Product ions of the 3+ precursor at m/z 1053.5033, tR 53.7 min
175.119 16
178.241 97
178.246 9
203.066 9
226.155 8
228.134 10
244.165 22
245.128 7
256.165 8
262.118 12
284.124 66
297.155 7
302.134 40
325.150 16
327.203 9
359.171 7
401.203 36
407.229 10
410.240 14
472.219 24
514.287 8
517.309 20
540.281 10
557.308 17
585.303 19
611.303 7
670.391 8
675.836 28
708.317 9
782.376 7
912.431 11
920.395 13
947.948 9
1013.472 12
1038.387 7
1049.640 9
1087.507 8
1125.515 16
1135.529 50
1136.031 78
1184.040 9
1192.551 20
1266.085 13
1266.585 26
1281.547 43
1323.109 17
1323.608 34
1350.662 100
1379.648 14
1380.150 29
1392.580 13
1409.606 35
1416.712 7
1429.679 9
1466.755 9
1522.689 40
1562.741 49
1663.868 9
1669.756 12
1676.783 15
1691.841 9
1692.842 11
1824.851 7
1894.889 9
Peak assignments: y1 = 175.119, y4 = 517.309, y9 = 1125.515, y11 = 1350.662, y11++ = 675.836, y13 = 1562.741, y14 = 1676.783, y15++ = 912.431, y16 = 1894.889, y16++ = 947.948, y17++ = 1013.472, y19++ = 1135.529, y20++ = 1192.551, y21++ = 1266.085, y22++ = 1323.109, y23++ = 1379.648, b2 = 203.066, b3 = 302.134, b4 = 401.203, b5 = 514.287, y20-NH3++ = 1184.040, b3-H2O = 284.124, b6-NH3 = 611.303, internal PK = 226.155, internal LN = 228.134, internal PF = 245.128, internal NF = 262.118, internal VLN = 327.203, internal FNP = 359.171, internal PFMAFN = 708.317, y19++ M+1 = 1136.031, y21++ M+1 = 1266.585, y22++ M+1 = 1323.608, y23++ M+1 = 1380.150
ID: DSVVLNFNPFMAFNPDPKSEYNDQLTR
Estimated probability: 99%
Precursor mass error: +2.1 ppm
Share of listed intensity explained: 61%
Backbone bonds with an ion: 16 of 26
Source protein: Carnitine O-palmitoyltransferase 2, mitochondrial (CPT2, P23786)
Taxon: Homo sapiens
Precursor neutral mass: 3157.488 Da
Residues the ladder does not order: D1-S2, P9-F10, P15-D16, P17-K18, S19-D23, Q24-T26

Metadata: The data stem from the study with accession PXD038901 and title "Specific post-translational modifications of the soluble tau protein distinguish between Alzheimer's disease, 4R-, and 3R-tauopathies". The sample material stems from Homo sapiens. Recorded for this sample: material: post mortem brain cortex. Digestion enzyme: trypsin. Data were collected with HCD fragmentation on Orbitrap Fusion Lumos.